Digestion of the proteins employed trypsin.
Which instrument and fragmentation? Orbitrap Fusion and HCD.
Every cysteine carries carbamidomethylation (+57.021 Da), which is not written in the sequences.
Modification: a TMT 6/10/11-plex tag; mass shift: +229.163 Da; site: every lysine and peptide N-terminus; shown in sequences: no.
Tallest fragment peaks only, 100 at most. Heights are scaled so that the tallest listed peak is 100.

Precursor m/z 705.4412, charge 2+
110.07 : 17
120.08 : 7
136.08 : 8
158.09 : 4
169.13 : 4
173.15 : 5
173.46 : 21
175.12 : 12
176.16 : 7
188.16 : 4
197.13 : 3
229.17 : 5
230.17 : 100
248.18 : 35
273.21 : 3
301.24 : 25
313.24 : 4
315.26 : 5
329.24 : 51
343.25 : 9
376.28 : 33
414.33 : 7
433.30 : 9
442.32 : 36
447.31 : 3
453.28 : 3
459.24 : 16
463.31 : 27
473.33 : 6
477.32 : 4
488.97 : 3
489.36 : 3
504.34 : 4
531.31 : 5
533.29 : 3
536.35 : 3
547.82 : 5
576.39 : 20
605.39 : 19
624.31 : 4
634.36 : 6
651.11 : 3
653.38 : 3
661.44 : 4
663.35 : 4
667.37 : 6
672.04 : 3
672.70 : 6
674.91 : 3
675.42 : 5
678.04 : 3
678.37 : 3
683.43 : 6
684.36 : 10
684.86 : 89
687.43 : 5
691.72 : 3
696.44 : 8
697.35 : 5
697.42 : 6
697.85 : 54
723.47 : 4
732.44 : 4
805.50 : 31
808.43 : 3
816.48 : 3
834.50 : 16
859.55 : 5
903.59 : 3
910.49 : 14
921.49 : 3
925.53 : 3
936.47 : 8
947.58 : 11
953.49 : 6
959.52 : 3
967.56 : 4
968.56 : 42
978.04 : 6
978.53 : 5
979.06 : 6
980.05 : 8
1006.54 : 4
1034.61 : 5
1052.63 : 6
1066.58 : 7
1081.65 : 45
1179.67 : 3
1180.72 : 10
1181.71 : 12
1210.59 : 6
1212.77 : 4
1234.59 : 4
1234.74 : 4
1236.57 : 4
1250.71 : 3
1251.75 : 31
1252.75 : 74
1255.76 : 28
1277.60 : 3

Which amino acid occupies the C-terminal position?
Lysine (K).

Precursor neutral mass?
Subtract 1.00728 from the m/z and multiply the result by 2: 1408.868 Da.

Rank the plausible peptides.
VIYTQLSK [near certain]

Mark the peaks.
Imm-Y at 136.08, intact tag at 230.17, a(1) at 301.24, b(1) at 329.24, y(1) at 376.28, a(2) at 414.33, b(2) at 442.32, y(2) at 463.31, y(3) at 576.39, b(3) at 605.39, y(4)-17 at 687.43, p-18(2+) at 696.44, y(5) at 805.50, b(5)-18 at 816.48, b(5) at 834.50, b(6) at 947.58, y(6) at 968.56, b(7) at 1034.61, y(7) at 1081.65

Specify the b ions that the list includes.
b1, b2, b3, b5, b6 and b7.